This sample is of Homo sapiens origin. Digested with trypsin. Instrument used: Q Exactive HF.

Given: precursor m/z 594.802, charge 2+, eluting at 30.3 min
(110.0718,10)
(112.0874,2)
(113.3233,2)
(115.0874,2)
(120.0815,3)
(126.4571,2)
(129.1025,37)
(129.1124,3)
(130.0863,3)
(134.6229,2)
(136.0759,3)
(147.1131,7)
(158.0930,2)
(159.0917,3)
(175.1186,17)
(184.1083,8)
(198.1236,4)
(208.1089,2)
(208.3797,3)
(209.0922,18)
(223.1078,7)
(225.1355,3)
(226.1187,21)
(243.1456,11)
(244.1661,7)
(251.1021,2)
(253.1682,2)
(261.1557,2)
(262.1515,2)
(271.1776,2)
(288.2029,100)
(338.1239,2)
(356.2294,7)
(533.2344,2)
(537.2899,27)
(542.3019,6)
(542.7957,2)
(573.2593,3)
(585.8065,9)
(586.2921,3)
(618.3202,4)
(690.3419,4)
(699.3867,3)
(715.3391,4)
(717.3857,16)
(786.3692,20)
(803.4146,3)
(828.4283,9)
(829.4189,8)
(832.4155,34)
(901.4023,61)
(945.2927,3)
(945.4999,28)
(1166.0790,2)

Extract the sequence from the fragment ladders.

The precursor's neutral mass is 1187.589 Da, given m/z 594.802 and charge 2+.

Here is the y series, read from the C-terminus and starting from water plus a proton (19.018):
y1 175.1186: +156.1008 = R
y2 288.2029: +113.0843 = L/I
y 690.3419: +402.1390 = an open gap
y 803.4146: +113.0727 = L/I
From the end of the y ladder to the whole peptide (MH+): 385.18 = an open gap

b series read N-terminus first; origin at a proton (1.007):
b 586.2921: +585.2848 = an open gap
b 715.3391: +129.0470 = E
b 786.3692: +71.0301 = A
b 901.4023: +115.0331 = D
Delta (MH+ - H2O - last b): 269.18 = a gap consistent with L/I + R

b 586.2921 plus y 690.3419 differs from the neutral mass plus two protons by 87.03 = S

Combined: (385.18 Da)LSEADLR. These steps give only the mass of each gap. I and L are not distinguished.

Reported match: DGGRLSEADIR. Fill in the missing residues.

385.18 = DGGR (calculated 385.171)
The peptide's calculated mass is 1187.589 Da.

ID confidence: high
Peak labels: 112.0874 = Imm-R-NH3, 129.1124 = Imm-R, 158.0930 = y1-NH3, 175.1186 = y1, 271.1776 = y2-NH3, 288.2029 = y2, 537.2899 = y10^2, 585.8065 = prec-H2O^2, 586.2921 = b6, 690.3419 = y6, 715.3391 = b7, 786.3692 = b8, 803.4146 = y7, 901.4023 = b9